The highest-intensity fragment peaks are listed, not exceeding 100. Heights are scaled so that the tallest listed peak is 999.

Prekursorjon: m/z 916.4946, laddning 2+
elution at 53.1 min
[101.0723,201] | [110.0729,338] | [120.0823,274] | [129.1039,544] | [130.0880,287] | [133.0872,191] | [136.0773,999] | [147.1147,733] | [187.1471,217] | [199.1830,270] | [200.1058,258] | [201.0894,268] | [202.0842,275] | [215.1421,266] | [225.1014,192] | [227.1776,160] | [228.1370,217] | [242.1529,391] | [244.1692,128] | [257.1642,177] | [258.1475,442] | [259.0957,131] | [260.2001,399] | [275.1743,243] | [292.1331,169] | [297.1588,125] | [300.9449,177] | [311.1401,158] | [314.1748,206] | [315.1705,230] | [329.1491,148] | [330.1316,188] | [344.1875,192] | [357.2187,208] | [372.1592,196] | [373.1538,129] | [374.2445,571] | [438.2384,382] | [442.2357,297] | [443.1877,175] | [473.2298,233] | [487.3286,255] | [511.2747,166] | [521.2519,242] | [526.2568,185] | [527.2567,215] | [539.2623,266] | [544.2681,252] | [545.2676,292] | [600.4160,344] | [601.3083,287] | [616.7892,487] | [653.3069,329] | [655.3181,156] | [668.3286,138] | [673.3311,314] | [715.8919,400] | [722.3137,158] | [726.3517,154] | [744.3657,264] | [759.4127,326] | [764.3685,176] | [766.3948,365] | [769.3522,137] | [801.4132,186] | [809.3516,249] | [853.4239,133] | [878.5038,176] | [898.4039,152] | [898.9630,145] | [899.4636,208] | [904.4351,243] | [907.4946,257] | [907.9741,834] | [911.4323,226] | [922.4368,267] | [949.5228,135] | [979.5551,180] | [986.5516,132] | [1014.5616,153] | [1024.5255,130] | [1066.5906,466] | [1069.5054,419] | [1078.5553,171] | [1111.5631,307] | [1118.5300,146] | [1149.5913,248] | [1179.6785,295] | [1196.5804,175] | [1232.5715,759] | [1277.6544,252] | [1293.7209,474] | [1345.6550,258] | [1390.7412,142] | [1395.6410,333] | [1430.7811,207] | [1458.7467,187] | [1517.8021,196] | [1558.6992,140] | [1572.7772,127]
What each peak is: {"y(1) +K": 147.1147, "y(2) +I": 260.2001, "y(3) +N": 374.2445, "y(4) +L": 487.3286, "y(5) +L": 600.4160, "y(7) +YD": 878.5038, "y(8) +T": 979.5551, "y(9) +S": 1066.5906, "y(10) +L": 1179.6785, "y(11) +N": 1293.7209, "y(12) +H": 1430.7811, "y(12) 2+": 715.8919, "y(13) +S": 1517.8021, "y(13) 2+": 759.4127, "b(2) +NS": 202.0842, "b(3) +L": 315.1705, "b(5) +SH": 539.2623, "b(6) +N": 653.3069, "b(7) +L": 766.3948, "b(8) +S": 853.4239, "b(11) +TYD": 1232.5715, "b(11) 2+": 616.7892, "b(12) +L": 1345.6550, "b(12) 2+": 673.3311, "b(13) +L": 1458.7467, "b(14) +N": 1572.7772, "y(1)-H2O": 129.1039, "y(1)-NH3": 130.0880, "y(3)-NH3": 357.2187, "b(3)-H2O": 297.1588, "b(5)-H2O": 521.2519, "p-H2O 2+": 907.4946, "p-NH3 2+": 907.9741, "int LL-CO": 199.1830, "int SH": 225.1014, "int LL": 227.1776, "int NL": 228.1370, "imm(H)": 110.0729, "imm(Y)": 136.0773}
Peptide call: NSLSHNLSTYDLLNIK
Confidence: firm
Modifications: none; Molecular formula: C80H130N22O27; Theoretical neutral mass: 1830.9476 Da; Cleavages seen: 13 of 15; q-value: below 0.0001; Protein's organism: Leuconostoc gelidum; Measured neutral mass: 1830.975 Da; Stretches of unproven order: N1-S2, Y10-D11

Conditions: Proteins were subjected to digestion with trypsin. The spectra come from Q Exactive HF-X, and fragmentation was by HCD.